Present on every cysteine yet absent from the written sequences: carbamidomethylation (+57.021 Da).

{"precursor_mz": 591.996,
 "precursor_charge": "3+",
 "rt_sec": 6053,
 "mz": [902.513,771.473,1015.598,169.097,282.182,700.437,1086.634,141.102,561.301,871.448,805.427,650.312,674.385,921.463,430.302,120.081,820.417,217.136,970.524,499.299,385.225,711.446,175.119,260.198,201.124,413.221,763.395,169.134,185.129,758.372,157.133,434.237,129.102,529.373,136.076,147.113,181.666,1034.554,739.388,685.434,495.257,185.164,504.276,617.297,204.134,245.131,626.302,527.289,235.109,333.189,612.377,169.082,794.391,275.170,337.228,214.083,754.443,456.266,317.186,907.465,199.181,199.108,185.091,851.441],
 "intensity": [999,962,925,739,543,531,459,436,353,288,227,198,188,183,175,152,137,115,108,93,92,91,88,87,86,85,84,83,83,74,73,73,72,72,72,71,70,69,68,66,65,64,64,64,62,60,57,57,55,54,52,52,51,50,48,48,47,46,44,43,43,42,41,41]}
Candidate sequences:
1. SGVLALAQITGLSETGTR [90%]
PTMs: none; Theoretical neutral mass: 1772.9632 Da; Share of listed intensity explained: 9%; Bonds covered: 9 of 17; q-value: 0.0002; Measured neutral mass: 1772.966 Da
Peak assignments: y1 at 175.119, y3 at 333.189, y4 at 434.237, y6 at 650.312, y7 at 763.395, y8 at 820.417, y9 at 921.463, y10 at 1034.554, b7 at 612.377

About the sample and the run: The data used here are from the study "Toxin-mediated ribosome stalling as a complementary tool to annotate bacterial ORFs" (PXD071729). Organism of origin: Mycobacterium tuberculosis H37Rv. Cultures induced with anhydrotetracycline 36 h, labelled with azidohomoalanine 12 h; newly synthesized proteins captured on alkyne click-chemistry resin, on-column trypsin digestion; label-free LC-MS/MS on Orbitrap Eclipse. Digested with trypsin. The mass spectrometer used for acquisition was Orbitrap Eclipse.